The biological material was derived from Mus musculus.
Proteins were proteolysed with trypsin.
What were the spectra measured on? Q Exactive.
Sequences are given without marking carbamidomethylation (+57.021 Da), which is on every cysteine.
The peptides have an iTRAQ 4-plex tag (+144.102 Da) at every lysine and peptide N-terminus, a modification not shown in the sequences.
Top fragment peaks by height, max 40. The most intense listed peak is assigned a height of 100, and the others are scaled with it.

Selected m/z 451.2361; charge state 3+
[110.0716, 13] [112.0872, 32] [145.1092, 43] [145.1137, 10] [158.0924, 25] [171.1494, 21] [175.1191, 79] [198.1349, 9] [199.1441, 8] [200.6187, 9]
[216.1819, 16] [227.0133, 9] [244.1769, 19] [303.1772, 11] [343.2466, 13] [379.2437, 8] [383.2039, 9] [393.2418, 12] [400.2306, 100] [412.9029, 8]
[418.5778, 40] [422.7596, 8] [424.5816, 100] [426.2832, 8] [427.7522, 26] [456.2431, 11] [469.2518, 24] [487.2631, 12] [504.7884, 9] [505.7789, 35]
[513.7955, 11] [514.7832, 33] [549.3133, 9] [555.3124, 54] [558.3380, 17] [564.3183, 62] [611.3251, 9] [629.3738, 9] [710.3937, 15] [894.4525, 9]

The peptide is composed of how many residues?
Residues: 11.

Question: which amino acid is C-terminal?
Residue: arginine (R).

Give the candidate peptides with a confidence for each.
VVTNARS[+79.9663]PGAR
Posterior probability: 99%

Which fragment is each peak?
* 175.1191 = y1
* 303.1772 = y3
* 400.2306 = y4
* 200.6187 = y4²⁺
* 244.1769 = b1
* 343.2466 = b2
* 558.3380 = b4
* 629.3738 = b5
* 393.2418 = b6²⁺
* 158.0924 = y1-NH3
* 383.2039 = y4-NH3
* 469.2518 = y5-H3PO4
* 456.2431 = y9-H3PO4²⁺
* 505.7789 = y10-H3PO4²⁺
* 426.2832 = b3-H2O
* 427.7522 = b7-H3PO4²⁺
* 504.7884 = b9-H3PO4²⁺
* 216.1819 = a1
* 418.5778 = precursor-H3PO4³⁺
* 112.0872 = imm R-NH3
* 145.1092 = intact tag

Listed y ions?
y1, y3 and y4.

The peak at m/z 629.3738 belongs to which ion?
m/z 629.3738, ion b5, the first 5 residues (VVTNA), charge 1+.

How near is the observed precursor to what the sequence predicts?
-1.9 ppm, based on a calculated m/z of 451.2370.